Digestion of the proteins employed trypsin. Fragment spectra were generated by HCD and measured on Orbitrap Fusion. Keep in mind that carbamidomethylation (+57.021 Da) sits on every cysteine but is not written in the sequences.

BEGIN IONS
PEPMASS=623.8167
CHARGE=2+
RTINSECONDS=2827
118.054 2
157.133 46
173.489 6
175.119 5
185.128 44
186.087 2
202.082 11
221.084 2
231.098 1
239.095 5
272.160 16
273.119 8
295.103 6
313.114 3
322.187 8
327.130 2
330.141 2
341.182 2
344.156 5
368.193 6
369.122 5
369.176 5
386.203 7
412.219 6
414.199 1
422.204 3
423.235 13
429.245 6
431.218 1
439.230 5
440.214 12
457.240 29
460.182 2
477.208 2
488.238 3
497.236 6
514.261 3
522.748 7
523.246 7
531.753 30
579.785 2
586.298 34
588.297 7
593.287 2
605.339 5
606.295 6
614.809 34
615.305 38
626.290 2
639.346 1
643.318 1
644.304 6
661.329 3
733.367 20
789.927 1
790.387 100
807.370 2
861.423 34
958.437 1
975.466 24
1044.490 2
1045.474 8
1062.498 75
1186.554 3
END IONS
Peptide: ALSNAGFYTFR
Reliability: confident
Other contenders: none close
Precursor mass error: +3.7 ppm | Explained intensity: 90% | Bonds covered: 10 of 10 | Observed mass: 1245.619 Da
Assigned peaks: 157.133: a2, 175.119: y1, 185.128: b2, 186.087: int(NA), 202.082: int(SN), 272.160: b3, 273.119: int(SNA), 322.187: y2, 330.141: int(SNAG), 368.193: b4-H2O, 369.176: b4-NH3, 386.203: b4, 423.235: y3, 429.245: a5, 431.218: y7^2+, 439.230: b5-H2O, 440.214: b5-NH3, 457.240: b5, 488.238: y8^2+, 497.236: b6-NH3, 514.261: b6, 522.748: y9-H2O^2+, 523.246: y9-NH3^2+, 531.753: y9^2+, 579.785: y10-NH3^2+, 586.298: y4, 588.297: y10^2+, 614.809: p-H2O^2+, 615.305: p-NH3^2+, 643.318: b7-H2O, 644.304: b7-NH3, 661.329: b7, 733.367: y5, 790.387: y6, 807.370: b8-NH3, 861.423: y7, 958.437: y8-NH3, 975.466: y8, 1044.490: y9-H2O, 1045.474: y9-NH3, 1062.498: y9